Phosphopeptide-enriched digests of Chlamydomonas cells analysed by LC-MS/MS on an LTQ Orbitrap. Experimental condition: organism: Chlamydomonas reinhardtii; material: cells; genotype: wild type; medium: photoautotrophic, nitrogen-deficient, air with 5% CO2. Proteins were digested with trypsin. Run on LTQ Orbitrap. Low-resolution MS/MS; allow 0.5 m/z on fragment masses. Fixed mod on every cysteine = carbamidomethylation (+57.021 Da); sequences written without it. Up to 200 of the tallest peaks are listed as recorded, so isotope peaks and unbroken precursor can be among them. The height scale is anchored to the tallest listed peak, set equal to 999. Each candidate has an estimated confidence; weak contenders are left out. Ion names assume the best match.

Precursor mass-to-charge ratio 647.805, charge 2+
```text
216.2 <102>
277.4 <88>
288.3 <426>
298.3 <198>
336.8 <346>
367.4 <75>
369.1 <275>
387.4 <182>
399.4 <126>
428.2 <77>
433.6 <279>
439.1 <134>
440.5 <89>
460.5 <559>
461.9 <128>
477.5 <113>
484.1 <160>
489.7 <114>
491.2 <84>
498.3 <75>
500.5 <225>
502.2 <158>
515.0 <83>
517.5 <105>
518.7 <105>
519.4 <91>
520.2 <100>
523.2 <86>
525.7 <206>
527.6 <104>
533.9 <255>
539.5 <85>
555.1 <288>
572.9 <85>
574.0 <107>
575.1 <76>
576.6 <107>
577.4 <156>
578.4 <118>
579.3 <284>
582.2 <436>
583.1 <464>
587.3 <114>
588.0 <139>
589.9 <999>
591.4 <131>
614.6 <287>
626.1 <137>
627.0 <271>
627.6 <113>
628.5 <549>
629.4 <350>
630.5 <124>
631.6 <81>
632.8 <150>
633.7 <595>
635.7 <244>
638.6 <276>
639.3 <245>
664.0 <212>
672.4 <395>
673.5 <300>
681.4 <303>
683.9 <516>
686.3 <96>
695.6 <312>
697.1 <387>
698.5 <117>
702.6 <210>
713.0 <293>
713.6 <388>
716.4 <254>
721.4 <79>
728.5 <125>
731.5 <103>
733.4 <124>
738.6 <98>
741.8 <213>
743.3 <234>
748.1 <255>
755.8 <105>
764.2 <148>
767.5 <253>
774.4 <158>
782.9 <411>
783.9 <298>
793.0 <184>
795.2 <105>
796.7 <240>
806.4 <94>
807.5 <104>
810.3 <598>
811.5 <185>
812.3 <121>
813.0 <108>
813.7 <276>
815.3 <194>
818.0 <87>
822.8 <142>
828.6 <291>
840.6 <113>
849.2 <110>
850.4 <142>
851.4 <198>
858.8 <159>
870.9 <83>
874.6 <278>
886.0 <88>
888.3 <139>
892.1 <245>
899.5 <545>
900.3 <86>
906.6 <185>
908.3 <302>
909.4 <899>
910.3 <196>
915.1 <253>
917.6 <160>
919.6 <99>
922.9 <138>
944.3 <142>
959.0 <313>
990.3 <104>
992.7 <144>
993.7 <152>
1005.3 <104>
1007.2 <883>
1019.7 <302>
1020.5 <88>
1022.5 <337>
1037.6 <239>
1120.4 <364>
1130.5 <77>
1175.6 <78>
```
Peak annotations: 288.3 [y(2) +IR] | 387.4 [y(3) +V] | 500.5 [y(4) +L] | 614.6 [y(5) +N] | 713.6 [y(6) +V] | 828.6 [y(7) +D] | 899.5 [y(8) +A] | 582.2 [b(5)] | 681.4 [b(6) +V] | 795.2 [b(7) +N] | 908.3 [b(8) +L] | 1120.4 [b(10) +VI] | 369.1 [b(4)-H3PO4] | 484.1 [b(5)-H3PO4] | 583.1 [b(6)-H3PO4] | 810.3 [b(8)-H3PO4] | 909.4 [b(9)-H3PO4] | 1022.5 [b(10)-H3PO4] | 439.1 [a(4)] | 910.3 [b(9)-H3PO4 iso1]
Ranked matches:
  (+42.01)-S(+79.97)ADADVNLVIR (confident)
Calculated monoisotopic mass: 1293.5966 Da
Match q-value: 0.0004
Order not fixed by the main ion series: S1-D3